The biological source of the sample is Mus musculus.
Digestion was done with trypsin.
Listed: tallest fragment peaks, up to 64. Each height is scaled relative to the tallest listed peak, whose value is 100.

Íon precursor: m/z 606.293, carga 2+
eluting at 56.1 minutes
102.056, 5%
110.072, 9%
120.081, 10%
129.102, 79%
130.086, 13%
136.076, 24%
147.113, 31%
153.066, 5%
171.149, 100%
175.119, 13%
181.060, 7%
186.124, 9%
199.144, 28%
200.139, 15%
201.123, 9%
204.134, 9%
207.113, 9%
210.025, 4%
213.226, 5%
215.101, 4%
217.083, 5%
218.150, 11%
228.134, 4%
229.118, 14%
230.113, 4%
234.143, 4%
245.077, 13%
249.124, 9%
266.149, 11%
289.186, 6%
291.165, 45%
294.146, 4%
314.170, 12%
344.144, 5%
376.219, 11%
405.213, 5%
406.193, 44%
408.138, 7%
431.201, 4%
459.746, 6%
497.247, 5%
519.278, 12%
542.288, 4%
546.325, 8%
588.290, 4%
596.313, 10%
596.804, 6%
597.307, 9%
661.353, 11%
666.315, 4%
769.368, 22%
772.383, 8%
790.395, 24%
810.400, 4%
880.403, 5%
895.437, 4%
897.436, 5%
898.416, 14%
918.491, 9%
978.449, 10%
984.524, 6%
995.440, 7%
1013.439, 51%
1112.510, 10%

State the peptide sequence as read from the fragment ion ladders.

The precursor ion (m/z 606.293, charge 2+) has a neutral mass of 1210.571 Da.

The y ladder begins at 19.018 (water plus a proton) and is read from the C-terminus:
y1 147.113: +128.095 = K
y2 204.134: +57.021 = G
y3 291.165: +87.031 = S
y4 406.193: +115.028 = maybe D
y5 519.278: +113.085 = L/I
y7 769.368: +250.090 = a gap that fits S + Y (order open)
y8 898.416: +129.048 = E
y9 1013.439: +115.023 = D
y10 1112.510: +99.071 = V
From the last y ion up to MH+: 99.07 = V

Starting from a proton (1.007), the b series reads from the N-terminus:
b2 199.144: +198.137 = maybe V + V
b3 314.170: +115.026 = D

That gives VVDE<gap 250.090>L<gap 115.028>SGK; these steps do not settle the rest. Read L as L or I.

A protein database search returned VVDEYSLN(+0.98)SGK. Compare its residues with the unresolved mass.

250.090 = YS (calculated 250.095)
115.028 = N(+0.98) (calculated 115.027)
Whole peptide: calculated 1210.572 Da, measured 1210.571.

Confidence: confident, 99%
Fragment ions: 147.113 is y(1), 204.134 is y(2), 291.165 is y(3), 406.193 is y(4), 519.278 is y(5), 769.368 is y(7), 898.416 is y(8), 1013.439 is y(9), 1112.510 is y(10), 199.144 is b(2), 314.170 is b(3), 129.102 is y(1)-H2O, 130.086 is y(1)-NH3, 186.124 is y(2)-H2O, 880.403 is y(8)-H2O, 995.440 is y(9)-H2O, 171.149 is a(2), 201.123 is internal SL, 215.101 is internal VD, 217.083 is internal DE-CO, 229.118 is internal LN(+0.98), 245.077 is internal DE, 344.144 is internal VDE, 408.138 is internal DEY, 102.056 is imm. E, 136.076 is imm. Y